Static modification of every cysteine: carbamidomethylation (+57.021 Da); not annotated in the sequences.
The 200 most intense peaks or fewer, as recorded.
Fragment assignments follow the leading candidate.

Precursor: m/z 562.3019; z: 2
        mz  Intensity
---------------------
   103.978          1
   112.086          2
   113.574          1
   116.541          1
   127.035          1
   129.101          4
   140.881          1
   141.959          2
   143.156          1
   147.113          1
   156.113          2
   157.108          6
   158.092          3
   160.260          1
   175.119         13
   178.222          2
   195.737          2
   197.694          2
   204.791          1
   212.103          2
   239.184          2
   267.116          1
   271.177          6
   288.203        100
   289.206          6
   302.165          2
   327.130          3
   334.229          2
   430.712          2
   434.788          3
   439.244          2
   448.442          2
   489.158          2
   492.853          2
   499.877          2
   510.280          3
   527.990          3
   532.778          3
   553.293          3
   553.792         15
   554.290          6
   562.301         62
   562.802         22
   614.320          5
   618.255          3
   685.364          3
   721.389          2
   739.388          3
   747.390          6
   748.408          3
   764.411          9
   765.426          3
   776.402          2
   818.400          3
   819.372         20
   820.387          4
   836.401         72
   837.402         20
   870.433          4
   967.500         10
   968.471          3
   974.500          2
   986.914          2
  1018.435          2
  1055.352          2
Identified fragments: y1 = 175.12, y2 = 288.20, y6 = 614.32, y7 = 685.36, y9 = 870.43, y10 = 967.50, b4 = 439.24, b5 = 510.28, b9 = 836.40, y1-H2O = 157.11, y1-NH3 = 158.09, y2-NH3 = 271.18, b9-H2O = 818.40, b9-NH3 = 819.37, p-H2O²⁺ = 553.29, p-NH3²⁺ = 553.79, p²⁺ = 562.30, internal PGG = 212.10, internal PGGD = 327.13, imm(R-NH3) = 112.09, y2 isotope = 289.21, p-NH3²⁺ isotope = 554.29, p²⁺ isotope = 562.80, b9 isotope = 837.40
Potential peptides:
* RPGQAPGGDLR (confident)
Modifications: none; Formula: C46H78N18O15; Calculated mass: 1122.5894 Da; Mass error: -0.1 ppm; Share of listed intensity explained: 80%; Residues whose order the peaks leave open: G3-Q4, P6-D9

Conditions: MS/MS fragmentation: HCD. The sample consists of synthetic peptides.